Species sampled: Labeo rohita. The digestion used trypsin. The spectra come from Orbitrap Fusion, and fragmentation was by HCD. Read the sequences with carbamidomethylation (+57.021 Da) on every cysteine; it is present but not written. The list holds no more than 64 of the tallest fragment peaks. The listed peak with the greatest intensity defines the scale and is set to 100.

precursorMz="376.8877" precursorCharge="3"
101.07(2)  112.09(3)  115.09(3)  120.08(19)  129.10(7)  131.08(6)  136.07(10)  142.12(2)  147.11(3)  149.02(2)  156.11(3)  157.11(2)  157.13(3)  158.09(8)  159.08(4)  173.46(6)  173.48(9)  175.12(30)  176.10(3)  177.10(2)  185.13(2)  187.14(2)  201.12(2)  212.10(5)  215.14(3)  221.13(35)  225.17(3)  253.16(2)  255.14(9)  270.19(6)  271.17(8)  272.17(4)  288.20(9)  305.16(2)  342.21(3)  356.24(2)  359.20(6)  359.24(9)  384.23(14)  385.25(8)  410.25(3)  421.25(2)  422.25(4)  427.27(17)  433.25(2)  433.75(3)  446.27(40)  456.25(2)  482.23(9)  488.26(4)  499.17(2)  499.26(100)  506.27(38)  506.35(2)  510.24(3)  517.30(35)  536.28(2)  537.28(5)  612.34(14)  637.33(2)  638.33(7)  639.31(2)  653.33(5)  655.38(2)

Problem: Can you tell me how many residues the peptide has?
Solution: The peptide is 10 residues long.

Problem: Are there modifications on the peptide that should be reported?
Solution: No modifications to list.

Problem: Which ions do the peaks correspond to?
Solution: 112.09: imm(R-NH3), 131.08: internal AS-CO, 157.11: y1-H2O, 157.13: internal LA-CO, 158.09: y1-NH3, 159.08: internal AS, 175.12: y1, 185.13: internal LA, 253.16: b2-NH3, 270.19: b2, 271.17: y2-NH3, 288.20: y2, 342.21: y3-NH3, 356.24: a3, 359.24: y3, 384.23: b3, 446.27: y4, 482.23: b4-NH3, 499.26: b4, 517.30: y5, 612.34: b5

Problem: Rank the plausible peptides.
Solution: RLNDLASAIR
Certainty: almost certain

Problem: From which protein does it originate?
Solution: Poly [ADP-ribose] polymerase (ROHU_007481, A0A498MI44), residues 835 to 844 (shared; other genes: 4).